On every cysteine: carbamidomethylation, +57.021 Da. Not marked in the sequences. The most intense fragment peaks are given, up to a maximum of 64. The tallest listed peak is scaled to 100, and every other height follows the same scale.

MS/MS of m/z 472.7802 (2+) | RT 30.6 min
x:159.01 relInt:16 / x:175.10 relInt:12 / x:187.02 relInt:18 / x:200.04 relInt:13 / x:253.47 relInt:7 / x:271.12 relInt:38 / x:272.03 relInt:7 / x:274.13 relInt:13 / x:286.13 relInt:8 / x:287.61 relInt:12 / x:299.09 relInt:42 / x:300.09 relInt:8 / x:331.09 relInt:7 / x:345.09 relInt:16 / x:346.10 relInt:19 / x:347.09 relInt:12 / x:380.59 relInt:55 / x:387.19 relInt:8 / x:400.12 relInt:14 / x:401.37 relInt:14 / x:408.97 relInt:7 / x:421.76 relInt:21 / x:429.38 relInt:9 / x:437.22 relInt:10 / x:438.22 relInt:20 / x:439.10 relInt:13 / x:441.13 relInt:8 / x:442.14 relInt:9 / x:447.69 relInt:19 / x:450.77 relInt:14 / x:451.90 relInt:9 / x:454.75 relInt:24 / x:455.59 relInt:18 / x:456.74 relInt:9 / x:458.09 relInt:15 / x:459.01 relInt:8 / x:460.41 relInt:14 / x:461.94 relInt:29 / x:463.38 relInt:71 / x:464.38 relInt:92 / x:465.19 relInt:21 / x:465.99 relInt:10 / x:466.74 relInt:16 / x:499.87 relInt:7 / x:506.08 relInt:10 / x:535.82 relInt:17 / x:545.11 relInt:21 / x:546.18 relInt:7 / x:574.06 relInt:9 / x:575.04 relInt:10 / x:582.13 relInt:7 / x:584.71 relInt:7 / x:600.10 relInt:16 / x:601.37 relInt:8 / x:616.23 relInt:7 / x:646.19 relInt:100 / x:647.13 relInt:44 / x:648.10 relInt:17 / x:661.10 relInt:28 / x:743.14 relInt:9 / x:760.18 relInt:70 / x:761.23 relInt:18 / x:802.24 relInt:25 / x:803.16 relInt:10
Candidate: AAGVTSIAVR
Assignment confidence: very strong, 99%
Also possible: none close
Molecular formula: C40H73N13O13 | Calculated mass: 943.5451 Da | Mass error: +0.8 ppm | Intensity explained: 35% | Bond coverage: 8 of 9 | Observed mass: 943.546 Da | Order not fixed by the main ion series: V9-R10
Explained peaks: 274.13 [y(2)] | 345.09 [y(3)] | 458.09 [y(4)] | 545.11 [y(5)] | 646.19 [y(6)] | 802.24 [y(8)] | 437.22 [y(9)^2+] | 200.04 [b(3)] | 299.09 [b(4)] | 400.12 [b(5)] | 600.10 [b(7)] | 441.13 [y(4)-NH3] | 582.13 [b(7)-H2O] | 463.38 [prec-H2O^2+] | 546.18 [y(5) isotope] | 647.13 [y(6) isotope] | 803.16 [y(8) isotope]

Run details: Cleavage enzyme: trypsin. The technique used to fragment the peptides was CID. The fragment scans are low resolution (about ±0.5 m/z).